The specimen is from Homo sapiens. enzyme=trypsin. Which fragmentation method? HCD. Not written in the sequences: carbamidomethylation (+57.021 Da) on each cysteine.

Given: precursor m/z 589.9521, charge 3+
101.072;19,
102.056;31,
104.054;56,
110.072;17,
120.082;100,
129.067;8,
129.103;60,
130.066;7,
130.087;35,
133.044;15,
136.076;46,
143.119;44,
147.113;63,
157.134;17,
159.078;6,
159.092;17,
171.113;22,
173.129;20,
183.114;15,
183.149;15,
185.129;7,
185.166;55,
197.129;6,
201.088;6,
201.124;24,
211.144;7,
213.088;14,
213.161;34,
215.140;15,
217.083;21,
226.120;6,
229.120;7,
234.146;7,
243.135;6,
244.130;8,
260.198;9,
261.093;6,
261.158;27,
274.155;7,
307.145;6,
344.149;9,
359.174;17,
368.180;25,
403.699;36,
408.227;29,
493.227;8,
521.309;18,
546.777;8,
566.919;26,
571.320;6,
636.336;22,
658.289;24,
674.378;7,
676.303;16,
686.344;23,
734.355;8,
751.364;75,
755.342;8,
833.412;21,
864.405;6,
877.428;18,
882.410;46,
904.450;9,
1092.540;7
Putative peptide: VLSECSPLMN[Deamidated]DIFNK (99%)
Calculated monoisotopic mass: 1766.8219 Da
Mass error: +7.1 ppm
Source protein: Coatomer subunit beta (COPB1, P53618)
Location: 619-633
Peak identities: E immonium (102.056) | M immonium (104.054) | F immonium (120.082) | y1-H2O (129.103) | y1-NH3 (130.087) | C(cam) immonium (133.044) | y1 (147.113) | int LS-CO (173.129) | int LS-H2O (183.114) | int PL-CO (183.149) | a2 (185.166) | int LS (201.124) | int PL (211.144) | b2 (213.161) | int SE (217.083) | int DI (229.120) | y2-NH3 (244.130) | y2 (261.158) | int N[Deamidated]DI (344.149) | y3 (408.227) | y4 (521.309) | y9++ (546.777) | y5 (636.336) | b6-H2O (658.289) | b6 (676.303) | y6 (751.364) | b7-H2O (755.342) | y7-H2O (864.405) | y7 (882.410) | y9 (1092.540)